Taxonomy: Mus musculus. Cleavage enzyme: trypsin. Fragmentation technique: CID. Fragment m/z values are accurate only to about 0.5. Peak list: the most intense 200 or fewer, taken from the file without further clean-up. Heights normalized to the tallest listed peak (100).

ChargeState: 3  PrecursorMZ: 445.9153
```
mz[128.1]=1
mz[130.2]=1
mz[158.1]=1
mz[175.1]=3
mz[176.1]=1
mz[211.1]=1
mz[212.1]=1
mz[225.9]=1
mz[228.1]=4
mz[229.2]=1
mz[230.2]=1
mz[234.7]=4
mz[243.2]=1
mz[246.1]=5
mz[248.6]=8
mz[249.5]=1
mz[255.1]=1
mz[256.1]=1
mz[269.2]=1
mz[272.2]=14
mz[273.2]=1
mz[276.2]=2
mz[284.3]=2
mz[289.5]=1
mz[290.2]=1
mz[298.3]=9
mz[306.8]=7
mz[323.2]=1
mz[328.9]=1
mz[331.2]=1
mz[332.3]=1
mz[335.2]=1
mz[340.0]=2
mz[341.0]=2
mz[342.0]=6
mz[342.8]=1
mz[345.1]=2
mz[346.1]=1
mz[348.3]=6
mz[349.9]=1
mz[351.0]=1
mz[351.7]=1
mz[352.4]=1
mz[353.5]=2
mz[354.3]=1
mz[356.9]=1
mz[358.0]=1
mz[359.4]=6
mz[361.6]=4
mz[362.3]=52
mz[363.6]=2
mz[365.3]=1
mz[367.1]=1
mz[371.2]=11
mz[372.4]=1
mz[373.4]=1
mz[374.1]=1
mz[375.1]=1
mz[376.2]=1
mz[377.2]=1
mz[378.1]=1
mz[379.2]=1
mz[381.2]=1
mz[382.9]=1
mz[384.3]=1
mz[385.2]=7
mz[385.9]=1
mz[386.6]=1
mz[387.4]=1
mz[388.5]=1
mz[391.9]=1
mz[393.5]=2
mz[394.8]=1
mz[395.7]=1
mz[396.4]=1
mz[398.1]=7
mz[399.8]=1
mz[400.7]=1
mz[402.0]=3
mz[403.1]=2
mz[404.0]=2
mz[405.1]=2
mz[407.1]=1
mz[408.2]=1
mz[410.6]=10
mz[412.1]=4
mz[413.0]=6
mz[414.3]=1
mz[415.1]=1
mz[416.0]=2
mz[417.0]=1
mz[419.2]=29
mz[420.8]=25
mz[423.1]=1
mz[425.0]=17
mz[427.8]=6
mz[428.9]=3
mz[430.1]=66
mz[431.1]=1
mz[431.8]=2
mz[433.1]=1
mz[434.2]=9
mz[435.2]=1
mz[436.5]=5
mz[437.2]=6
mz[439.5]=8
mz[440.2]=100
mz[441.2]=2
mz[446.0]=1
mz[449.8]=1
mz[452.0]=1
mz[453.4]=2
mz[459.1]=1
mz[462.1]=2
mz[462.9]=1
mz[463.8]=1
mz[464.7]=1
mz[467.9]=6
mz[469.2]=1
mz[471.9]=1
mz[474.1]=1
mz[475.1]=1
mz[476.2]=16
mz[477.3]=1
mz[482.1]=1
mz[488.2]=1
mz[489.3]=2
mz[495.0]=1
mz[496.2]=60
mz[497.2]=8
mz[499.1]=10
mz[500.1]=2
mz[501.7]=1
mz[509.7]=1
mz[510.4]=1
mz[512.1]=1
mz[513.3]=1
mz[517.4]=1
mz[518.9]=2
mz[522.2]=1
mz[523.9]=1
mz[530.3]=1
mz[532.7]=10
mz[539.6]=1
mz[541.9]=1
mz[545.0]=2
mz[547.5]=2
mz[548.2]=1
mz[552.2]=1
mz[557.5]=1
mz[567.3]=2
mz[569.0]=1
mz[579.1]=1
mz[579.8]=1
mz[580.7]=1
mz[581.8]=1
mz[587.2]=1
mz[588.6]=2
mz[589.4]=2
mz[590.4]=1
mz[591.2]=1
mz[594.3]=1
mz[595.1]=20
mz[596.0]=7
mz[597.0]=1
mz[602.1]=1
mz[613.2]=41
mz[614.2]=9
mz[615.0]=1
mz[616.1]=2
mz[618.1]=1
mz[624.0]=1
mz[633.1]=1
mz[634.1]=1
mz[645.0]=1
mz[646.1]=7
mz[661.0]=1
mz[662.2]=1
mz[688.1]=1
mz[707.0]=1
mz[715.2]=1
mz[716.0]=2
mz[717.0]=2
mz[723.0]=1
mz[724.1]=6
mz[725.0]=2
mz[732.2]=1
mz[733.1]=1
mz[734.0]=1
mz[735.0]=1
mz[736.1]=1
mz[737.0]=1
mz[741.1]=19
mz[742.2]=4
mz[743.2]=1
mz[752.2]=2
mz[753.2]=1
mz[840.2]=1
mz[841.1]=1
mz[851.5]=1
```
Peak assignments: 175.1 is y1; 272.2 is y2; 385.2 is y3; 499.1 is y4; 613.2 is y5; 741.1 is y6; 371.2 is y6^2; 420.8 is y7^2; 496.2 is b2; 595.1 is b3; 298.3 is b3^2; 362.3 is b4^2; 419.2 is b5^2; 476.2 is b6^2; 532.7 is b7^2; 567.3 is a3; 410.6 is b5-NH3^2 or b5-H2O^2; 440.2 is precursor-H2O^3; 497.2 is b2+i; 500.1 is y4+i; 596.0 is b3+i; 614.2 is y5+i; 742.2 is y6+i
Top hit: [+229.1629]-EHVQNNLPR (0.99)
Mods: a TMT 6/10/11-plex tag on the N-terminus; Theoretical neutral mass: 1334.7258 Da; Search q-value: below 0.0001; Protein's organism: Mus musculus; Order taken from the database: E1-H2